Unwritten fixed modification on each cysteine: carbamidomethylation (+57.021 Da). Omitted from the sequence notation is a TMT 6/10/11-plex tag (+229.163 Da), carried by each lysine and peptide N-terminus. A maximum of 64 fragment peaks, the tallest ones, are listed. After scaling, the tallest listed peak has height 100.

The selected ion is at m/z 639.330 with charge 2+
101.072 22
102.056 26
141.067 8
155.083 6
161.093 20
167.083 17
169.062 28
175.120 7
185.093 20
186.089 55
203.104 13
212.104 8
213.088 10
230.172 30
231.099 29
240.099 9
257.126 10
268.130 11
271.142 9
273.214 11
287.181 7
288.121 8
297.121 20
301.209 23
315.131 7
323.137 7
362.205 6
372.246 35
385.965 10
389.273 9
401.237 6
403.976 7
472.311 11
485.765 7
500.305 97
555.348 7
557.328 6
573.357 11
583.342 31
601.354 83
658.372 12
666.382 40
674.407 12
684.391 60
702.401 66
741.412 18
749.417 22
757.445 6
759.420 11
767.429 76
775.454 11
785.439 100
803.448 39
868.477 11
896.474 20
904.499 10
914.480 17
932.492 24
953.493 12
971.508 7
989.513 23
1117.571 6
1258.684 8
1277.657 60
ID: AAQTTTEGQAA, very high
Mods: only the fixed ones
Elemental formula: C49[13C]4H89N14[15N]O21
Theoretical neutral mass: 1276.6462 Da
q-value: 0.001
Taxon: Cupriavidus necator
Precursor neutral mass: 1276.645 Da
Annotated peaks: 161.093 -> y2 | 301.209 -> b1 | 372.246 -> b2 | 500.305 -> b3 | 601.354 -> b4 | 702.401 -> b5 | 803.448 -> b6 | 932.492 -> b7 | 989.513 -> b8 | 1117.571 -> b9 | 271.142 -> y3-H2O | 583.342 -> b4-H2O | 684.391 -> b5-H2O | 785.439 -> b6-H2O | 914.480 -> b7-H2O | 971.508 -> b8-H2O | 273.214 -> a1 | 472.311 -> a3 | 573.357 -> a4 | 674.407 -> a5 | 775.454 -> a6 | 904.499 -> a7 | 1277.657 -> precursor | 185.093 -> int(TT-H2O) | 186.089 -> int(GQ) | 203.104 -> int(TT) | 213.088 -> int(TE-H2O) | 231.099 -> int(TE) | 257.126 -> int(GQA) | 288.121 -> int(TEG) | 297.121 -> int(EGQ-H2O) | 315.131 -> int(EGQ) | 101.072 -> immonium Q | 102.056 -> immonium E | 230.172 -> cleaved tag

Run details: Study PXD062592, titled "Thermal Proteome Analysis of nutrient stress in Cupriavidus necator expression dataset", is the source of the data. Taxon: Cupriavidus necator H16. Sample conditions: strain: H16; material: cells. Cleavage enzyme: trypsin. The mass spectrometer used for acquisition was Q Exactive. Fragment peaks have been charge-reduced to 1+ wherever their charge could be determined.